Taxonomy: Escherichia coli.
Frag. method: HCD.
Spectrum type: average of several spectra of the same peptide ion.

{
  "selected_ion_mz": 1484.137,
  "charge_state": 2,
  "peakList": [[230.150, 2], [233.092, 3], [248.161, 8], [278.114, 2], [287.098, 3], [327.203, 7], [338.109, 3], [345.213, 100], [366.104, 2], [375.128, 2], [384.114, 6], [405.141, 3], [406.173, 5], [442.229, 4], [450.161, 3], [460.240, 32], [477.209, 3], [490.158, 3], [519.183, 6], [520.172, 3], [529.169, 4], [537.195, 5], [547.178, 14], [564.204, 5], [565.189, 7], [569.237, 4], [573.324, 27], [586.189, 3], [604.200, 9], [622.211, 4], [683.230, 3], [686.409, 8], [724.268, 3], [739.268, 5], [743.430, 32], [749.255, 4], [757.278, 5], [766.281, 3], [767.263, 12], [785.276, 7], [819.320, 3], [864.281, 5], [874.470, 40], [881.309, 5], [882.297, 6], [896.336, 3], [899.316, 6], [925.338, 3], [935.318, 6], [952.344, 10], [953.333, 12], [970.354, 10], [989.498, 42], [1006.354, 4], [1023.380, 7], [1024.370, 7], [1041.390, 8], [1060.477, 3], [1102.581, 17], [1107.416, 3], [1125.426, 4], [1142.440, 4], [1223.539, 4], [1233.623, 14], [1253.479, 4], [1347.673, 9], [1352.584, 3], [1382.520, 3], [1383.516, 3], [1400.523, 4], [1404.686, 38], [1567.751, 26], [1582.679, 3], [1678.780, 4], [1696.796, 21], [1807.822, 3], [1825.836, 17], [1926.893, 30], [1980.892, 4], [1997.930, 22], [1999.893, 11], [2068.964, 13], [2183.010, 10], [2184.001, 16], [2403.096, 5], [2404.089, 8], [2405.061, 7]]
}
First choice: GGDGN[Deamidated]YGYNAATEEYGNMIDMGILDPTK, 99%
Modifications: deamidation on N5; Monoisotopic mass: 2966.2586 Da; Order not fixed by the main ion series: G1-G4, N5-Y6, T27-K28
Ions assigned:
y2-H2O 230.150
y2 248.161
YN internal 278.114
b4 287.098
y3-H2O 327.203
y3 345.213
b5-H2O 384.114
GYNA internal 406.173
y4-H2O 442.229
y4 460.240
a6 537.195
b6-H2O 547.178
b6 565.189
y5 573.324
b7-H2O 604.200
b7 622.211
y6 686.409
y7 743.430
a8 757.278
b8-H2O 767.263
b8 785.276
y8 874.470
b9-H2O 881.309
b9-NH3 882.297
b9 899.316
b10-H2O 952.344
b10-NH3 953.333
b10 970.354
y9 989.498
b11-H2O 1023.380
b11-NH3 1024.370
b11 1041.390
y10 1102.581
b12 1142.440
y11 1233.623
b13-H2O 1253.479
y12 1347.673
b14-H2O 1382.520
b14-H2O 13C 1383.516
b14 1400.523
y13 1404.686
y14 1567.751
y15-H2O 1678.780
y15 1696.796
y16-H2O 1807.822
y16 1825.836
y17 1926.893
y18-NH3 1980.892
y18 1997.930
y19 2068.964
y20 2183.010
y20 13C 2184.001
y22 2403.096
y22 13C 2404.089
y22 13C2 2405.061